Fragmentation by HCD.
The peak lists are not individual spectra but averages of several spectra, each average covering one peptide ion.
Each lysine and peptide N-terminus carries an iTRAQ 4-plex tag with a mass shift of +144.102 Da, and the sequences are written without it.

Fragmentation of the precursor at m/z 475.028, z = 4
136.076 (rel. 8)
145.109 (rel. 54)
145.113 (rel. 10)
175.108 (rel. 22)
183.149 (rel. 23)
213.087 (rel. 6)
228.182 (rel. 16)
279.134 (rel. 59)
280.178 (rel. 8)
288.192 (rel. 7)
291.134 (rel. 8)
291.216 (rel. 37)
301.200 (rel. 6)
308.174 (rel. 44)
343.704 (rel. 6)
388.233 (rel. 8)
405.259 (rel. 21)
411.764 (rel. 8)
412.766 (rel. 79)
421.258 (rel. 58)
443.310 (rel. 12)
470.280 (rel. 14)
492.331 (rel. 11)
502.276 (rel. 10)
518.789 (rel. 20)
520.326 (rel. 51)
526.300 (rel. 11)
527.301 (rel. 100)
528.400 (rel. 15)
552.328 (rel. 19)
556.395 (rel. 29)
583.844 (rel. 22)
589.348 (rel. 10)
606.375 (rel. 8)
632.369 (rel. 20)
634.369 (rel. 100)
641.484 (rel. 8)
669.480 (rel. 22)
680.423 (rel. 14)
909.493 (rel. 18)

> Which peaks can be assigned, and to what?
136.076  immonium Y
145.109  cleaved tag
280.178  a1
291.216  y1
308.174  b1
388.233  y2-NH3
405.259  y2
412.766  y4++
421.258  b2
470.280  y5++
492.331  a3
502.276  internal-NDK
518.789  y6-NH3++
520.326  b3
527.301  y6++
552.328  y3
583.844  y7++
606.375  a4
632.369  y8++
634.369  b4

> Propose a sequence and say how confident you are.
* YLVNPLNDKFNK (99%)

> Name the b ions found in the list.
b1, b2, b3 and b4.

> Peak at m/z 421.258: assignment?
mz=421.258; ion=b2; description=the first 2 residues (YL), charge 1+

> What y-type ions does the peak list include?
y1, y2, y3, y4, y5, y6, y7 and y8.